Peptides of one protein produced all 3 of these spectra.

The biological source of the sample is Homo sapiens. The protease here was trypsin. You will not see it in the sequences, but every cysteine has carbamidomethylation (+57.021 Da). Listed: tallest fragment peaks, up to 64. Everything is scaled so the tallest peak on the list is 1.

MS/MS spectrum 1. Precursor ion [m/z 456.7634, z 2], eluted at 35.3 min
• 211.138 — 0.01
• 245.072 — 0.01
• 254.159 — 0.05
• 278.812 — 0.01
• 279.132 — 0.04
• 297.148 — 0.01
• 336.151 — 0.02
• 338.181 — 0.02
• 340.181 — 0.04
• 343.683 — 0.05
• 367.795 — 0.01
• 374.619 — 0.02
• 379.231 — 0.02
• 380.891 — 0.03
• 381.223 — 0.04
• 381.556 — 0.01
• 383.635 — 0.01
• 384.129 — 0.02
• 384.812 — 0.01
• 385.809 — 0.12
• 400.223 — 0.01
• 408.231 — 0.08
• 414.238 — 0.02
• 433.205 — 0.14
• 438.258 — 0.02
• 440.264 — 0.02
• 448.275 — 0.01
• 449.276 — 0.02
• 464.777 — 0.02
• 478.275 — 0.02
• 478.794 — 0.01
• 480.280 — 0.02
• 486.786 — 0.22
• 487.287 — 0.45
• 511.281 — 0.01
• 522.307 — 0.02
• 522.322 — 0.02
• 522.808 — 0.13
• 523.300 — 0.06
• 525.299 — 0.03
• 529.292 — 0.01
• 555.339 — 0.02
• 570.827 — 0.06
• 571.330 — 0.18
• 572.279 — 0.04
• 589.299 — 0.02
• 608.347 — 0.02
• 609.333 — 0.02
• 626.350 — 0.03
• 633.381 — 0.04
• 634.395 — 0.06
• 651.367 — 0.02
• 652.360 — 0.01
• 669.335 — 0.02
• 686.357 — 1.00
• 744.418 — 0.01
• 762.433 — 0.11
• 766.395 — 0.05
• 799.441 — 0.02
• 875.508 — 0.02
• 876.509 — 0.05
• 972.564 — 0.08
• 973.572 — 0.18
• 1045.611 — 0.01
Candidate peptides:
1. LLPRPGPY (secure)
Assigned peaks: y6 (686.357) | y4 (433.205) | int PRPG (408.231) | b6 (634.395) | y6^2+ (343.683) | y2 (279.132) | y5-17 (572.279) | y3 (336.151) | y5 (589.299) | y7 (799.441) | y6-17 (669.335) | y7^2+ (400.223)

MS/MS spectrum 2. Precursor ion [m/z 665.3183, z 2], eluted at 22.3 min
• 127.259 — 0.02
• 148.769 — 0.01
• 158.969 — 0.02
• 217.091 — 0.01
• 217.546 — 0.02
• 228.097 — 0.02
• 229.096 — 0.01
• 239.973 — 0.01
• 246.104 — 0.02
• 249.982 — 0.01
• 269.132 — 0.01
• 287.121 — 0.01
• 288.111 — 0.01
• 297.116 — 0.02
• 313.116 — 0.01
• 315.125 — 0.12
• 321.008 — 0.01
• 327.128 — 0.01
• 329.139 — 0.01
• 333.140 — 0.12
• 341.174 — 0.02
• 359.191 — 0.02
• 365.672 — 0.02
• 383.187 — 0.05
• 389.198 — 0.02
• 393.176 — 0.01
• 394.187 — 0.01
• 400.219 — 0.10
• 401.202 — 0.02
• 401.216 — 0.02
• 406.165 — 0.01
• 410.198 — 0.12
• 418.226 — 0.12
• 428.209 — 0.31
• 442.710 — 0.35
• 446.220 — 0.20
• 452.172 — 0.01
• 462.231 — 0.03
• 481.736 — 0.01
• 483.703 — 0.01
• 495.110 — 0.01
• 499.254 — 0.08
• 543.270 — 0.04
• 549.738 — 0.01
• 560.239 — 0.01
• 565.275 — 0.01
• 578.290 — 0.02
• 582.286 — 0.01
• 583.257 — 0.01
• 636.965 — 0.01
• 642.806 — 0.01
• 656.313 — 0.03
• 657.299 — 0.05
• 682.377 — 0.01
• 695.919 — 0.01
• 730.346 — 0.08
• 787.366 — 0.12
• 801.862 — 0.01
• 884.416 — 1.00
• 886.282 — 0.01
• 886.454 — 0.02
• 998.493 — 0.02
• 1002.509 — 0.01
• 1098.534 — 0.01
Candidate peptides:
1. SSGTLPGPGNEASR (secure)
Assigned peaks: y9 (884.416) | y9^2+ (442.710) | b5-18 (428.209) | b5 (446.220) | b4-18 (315.125) | y8 (787.366) | b4 (333.140) | a5 (418.226) | y10^2+ (499.254) | y7 (730.346) | b6 (543.270) | y4 (462.231) | parent-18^2+ (656.313) | y12^2+ (578.290) | int SGTL (359.191) | y7^2+ (365.672) | b7-18 (582.286) | y11 (1098.534) | y8^2+ (394.187)

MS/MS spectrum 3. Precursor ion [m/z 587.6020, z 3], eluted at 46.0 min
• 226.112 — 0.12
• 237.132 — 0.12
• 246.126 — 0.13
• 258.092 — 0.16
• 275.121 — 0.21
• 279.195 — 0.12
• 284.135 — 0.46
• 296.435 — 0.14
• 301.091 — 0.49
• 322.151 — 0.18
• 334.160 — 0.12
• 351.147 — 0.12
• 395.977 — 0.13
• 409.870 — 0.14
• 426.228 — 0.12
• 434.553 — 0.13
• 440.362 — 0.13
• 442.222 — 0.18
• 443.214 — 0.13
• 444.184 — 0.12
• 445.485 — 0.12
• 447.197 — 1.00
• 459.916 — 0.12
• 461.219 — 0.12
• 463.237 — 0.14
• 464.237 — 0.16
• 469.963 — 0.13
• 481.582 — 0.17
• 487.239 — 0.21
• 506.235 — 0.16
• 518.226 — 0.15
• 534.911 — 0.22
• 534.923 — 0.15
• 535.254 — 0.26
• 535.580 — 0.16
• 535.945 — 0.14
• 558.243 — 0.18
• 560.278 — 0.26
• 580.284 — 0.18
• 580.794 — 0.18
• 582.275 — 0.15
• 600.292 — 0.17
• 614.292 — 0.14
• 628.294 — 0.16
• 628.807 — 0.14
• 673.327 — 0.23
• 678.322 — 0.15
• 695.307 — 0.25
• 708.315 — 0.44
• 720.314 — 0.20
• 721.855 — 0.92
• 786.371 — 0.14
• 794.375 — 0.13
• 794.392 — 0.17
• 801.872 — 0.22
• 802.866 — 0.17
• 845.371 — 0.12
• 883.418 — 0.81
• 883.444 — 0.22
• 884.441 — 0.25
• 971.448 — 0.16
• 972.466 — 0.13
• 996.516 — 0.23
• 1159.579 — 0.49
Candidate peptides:
1. ASCPWYLPWHHHVA (secure)
Assigned peaks: int PWY (447.197) | y11^2+ (721.855) | y9 (1159.579) | b3-18 (301.091) | y8 (996.516) | y10^2+ (673.327) | y12^2+ (801.872) | y7 (883.444) | y7^2+ (442.222) | y9^2+ (580.284) | y5 (600.292) | y6 (786.371) | y4 (463.237) | int PWHHHV (794.375) | y13^2+ (845.371)

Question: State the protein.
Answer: Gastric inhibitory polypeptide receptor (GIPR, P48546).

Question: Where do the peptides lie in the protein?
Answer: ASCPWYLPWHHHVA (82-95), LLPRPGPY (193-200), SSGTLPGPGNEASR (447-460).

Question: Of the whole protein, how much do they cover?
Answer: 36/466 residues (8%).